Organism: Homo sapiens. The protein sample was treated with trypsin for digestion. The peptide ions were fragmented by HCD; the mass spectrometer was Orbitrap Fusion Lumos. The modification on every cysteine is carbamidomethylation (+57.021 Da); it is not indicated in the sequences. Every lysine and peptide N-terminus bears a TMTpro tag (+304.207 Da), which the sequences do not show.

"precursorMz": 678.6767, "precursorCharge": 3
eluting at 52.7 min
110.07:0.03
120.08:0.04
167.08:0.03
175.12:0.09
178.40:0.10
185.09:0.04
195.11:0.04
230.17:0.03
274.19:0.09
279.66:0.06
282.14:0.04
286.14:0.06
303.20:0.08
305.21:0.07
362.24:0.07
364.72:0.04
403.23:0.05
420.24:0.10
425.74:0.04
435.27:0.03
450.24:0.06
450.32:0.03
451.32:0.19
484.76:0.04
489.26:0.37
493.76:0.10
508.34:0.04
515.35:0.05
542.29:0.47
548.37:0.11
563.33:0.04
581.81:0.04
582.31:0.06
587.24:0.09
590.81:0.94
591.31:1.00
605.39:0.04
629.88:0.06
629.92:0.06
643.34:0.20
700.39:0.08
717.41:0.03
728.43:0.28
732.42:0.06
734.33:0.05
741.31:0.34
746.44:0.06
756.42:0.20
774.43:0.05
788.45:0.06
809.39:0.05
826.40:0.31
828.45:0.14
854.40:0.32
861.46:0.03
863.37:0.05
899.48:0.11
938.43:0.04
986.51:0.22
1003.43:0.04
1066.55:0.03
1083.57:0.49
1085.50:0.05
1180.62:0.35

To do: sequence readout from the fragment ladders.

From precursor m/z 678.6767 and charge 3+, the neutral mass comes to 2033.008 Da.

We read the y series from the C-terminus, starting from water plus a proton (19.018):
y1 175.12: +156.10 = R
y3 435.27: +260.15 = maybe F + L/I; order not shown
y4 563.33: +128.06 = Q
y5 700.39: +137.06 = H
y ion 828.45: +128.06 = maybe Q, or A + G; order not shown
y ion 899.48: +71.03 = A
y ion 986.51: +87.03 = S
y ion 1083.57: +97.06 = P
y ion 1180.62: +97.05 = P
Last y -> MH+ (whole peptide): 853.40 = a gap of unknown composition

The b-ion series, read from the N-terminus, with a start of 1.007 (one proton):
b1 420.24: +419.23 = D with the terminal +304.21
b2 587.24: +167.00 = S(+79.97)
b4 741.31: +154.07 = maybe G + P; order not shown
b5 854.40: +113.09 = L/I

Putting the steps together: DS[Phospho]<gap 154.07>LPPSA<gap 128.06>HQ<gap 260.15>R. This is not a full sequence. L = Leu or Ile.

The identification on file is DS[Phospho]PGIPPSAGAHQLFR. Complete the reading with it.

PG accounts for the 154.07 gap (calc. 154.074).
GA accounts for the 128.06 gap (calc. 128.059).
LF accounts for the 260.15 gap (calc. 260.152).
The whole peptide comes to 2033.006 Da, against 2033.008 measured.

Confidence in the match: 99%
Fragment assignments:
H immonium: 110.07
F immonium: 120.08
internal-PS-H2O: 167.08
y1: 175.12
internal-PS: 185.09
internal-PP: 195.11
internal-PPS: 282.14
tag ion: 305.21
b1: 420.24
y3: 435.27
y8++: 450.24
y9-H2O++: 484.76
b2-H3PO4: 489.26
y9++: 493.76
y10++: 542.29
y4: 563.33
y11-H2O++: 581.81
y11-H2O++ isotope: 582.31
b2: 587.24
y11++: 590.81
y11++ isotope: 591.31
b4-H3PO4: 643.34
y5: 700.39
b4: 741.31
b5-H3PO4: 756.42
a5: 826.40
y7: 828.45
b5: 854.40
y8: 899.48
y9: 986.51
y10-NH3: 1066.55
y10: 1083.57
y11: 1180.62